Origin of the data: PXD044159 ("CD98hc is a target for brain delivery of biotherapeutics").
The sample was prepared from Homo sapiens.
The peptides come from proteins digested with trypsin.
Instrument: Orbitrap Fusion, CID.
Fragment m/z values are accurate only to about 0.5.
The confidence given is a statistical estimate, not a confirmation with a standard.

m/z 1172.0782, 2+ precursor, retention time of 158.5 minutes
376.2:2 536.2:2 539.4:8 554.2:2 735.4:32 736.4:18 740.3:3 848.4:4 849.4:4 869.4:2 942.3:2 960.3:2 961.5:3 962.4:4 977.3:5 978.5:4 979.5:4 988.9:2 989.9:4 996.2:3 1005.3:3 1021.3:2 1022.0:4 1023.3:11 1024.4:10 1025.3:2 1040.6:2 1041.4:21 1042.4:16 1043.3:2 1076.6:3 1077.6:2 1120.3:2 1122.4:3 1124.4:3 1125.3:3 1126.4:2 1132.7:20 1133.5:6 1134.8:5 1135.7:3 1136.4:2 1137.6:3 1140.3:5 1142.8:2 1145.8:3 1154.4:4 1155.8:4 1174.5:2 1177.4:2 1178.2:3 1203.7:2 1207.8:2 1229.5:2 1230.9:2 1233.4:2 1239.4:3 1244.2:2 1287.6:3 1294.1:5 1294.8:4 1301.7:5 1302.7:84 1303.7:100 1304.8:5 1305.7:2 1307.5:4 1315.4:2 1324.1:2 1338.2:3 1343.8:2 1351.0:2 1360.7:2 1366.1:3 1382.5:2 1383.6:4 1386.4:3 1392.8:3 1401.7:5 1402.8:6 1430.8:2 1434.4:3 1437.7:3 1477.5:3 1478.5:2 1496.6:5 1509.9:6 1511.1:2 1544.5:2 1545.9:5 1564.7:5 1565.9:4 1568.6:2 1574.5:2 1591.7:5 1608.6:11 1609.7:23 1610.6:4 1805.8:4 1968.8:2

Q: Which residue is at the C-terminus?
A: Residue: lysine (K).

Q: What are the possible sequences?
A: WDGEGSM[Oxidation]YVPEDLLPVYK[TMT6plex]
Confidence: high

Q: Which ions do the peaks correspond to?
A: 376.2 y1; 539.4 y2; 735.4 y4; 736.4 y4 iso1; 848.4 y5; 942.3 b8; 961.5 y6; 1023.3 b9-H2O; 1041.4 b9; 1042.4 b9 iso1; 1076.6 y7; 1077.6 y7 iso1; 1120.3 b10-H2O; 1239.4 a11; 1302.7 y9; 1382.5 b12; 1401.7 y10; 1477.5 b13-H2O; 1608.6 b14

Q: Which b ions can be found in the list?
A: b8, b9, b12 and b14.

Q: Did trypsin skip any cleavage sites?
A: None were missed.